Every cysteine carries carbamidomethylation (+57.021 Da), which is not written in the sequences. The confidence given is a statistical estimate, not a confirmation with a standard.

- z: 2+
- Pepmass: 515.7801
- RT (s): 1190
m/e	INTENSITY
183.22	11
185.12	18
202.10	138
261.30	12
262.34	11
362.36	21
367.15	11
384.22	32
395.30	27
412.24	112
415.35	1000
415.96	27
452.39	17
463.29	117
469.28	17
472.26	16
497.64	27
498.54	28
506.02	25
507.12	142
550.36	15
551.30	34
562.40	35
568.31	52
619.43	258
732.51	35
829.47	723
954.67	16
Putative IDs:
  SNPIGVTTGGK (99%)
Modified residues: none; Formula: C43H75N13O16; Error: +0.2 ppm; Matched intensity: 93%; Backbone bonds with an ion: 6 of 10; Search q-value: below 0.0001; Neutral mass: 1029.546 Da
Peak labels: 415.35 -> y9++ | 829.47 -> y9+ | 619.43 -> y7+ | 507.12 -> parent-H2O++ | 202.10 -> b2+ | 463.29 -> y5+ | 412.24 -> b4+ | 568.31 -> b6+ | 732.51 -> y8+ | 562.40 -> y6+ | 551.30 -> b6-NH3+ | 384.22 -> a4+ | 395.30 -> b4-NH3+ | 362.36 -> y4+ | 185.12 -> b2-NH3+ | 469.28 -> b5+ | 550.36 -> b6-H2O+

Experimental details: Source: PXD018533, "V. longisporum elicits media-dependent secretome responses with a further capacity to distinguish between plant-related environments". The sample was sourced from Verticillium longisporum. Recorded for this sample: strain: Vl43; material: culture supernatant (exoproteome); medium: simulated xylem medium; time: 4 days in test medium after 4 days pre-culture. The digestion used trypsin. Peptides were fragmented with CID and the spectra were recorded on LTQ Orbitrap Velos. Low-resolution MS/MS; allow 0.5 m/z on fragment masses.